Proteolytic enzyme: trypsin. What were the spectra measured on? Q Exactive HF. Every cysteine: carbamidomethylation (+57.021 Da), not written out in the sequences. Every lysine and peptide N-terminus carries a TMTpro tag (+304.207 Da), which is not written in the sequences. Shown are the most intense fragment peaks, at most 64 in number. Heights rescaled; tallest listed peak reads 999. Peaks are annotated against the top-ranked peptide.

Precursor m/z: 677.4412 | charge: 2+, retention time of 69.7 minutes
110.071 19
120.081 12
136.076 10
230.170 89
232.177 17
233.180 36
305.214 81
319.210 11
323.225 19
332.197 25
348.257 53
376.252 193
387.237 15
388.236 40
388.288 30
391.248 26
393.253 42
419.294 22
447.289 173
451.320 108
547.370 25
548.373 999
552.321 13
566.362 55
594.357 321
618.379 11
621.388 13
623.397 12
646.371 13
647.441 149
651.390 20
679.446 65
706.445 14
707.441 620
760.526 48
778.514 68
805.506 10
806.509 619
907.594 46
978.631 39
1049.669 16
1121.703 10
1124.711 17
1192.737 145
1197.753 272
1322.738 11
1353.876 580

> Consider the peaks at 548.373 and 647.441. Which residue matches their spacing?
With a residue mass of 99.068, valine (V) matches the gap of 99.068.

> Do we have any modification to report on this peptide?
None to report.

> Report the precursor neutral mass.
Computed: 1352.868 Da. Method: (m/z − 1.00728) × 2.

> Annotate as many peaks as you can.
451.320: y1, 548.373: y2, 647.441: y3, 760.526: y4, 907.594: y5, 978.631: y6, 376.252: b1, 447.289: b2, 594.357: b3, 707.441: b4, 806.509: b5, 348.257: a1, 419.294: a2, 566.362: a3, 679.446: a4, 778.514: a5, 1353.876: precursor, 332.197: internal AFL, 120.081: immonium F, 305.214: cleaved tag

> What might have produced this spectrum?
AAFLVPK (prob. 99%)

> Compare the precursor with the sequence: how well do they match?
Calculation gives m/z 677.4411, hence an error of +0.1 ppm.

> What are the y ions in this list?
y1, y2, y3, y4, y5 and y6.

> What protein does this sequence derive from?
RCG20240, isoform CRA_a (rCG_20240, A6JGQ3), residues 96 to 102; number of other genes with the same peptide: 1.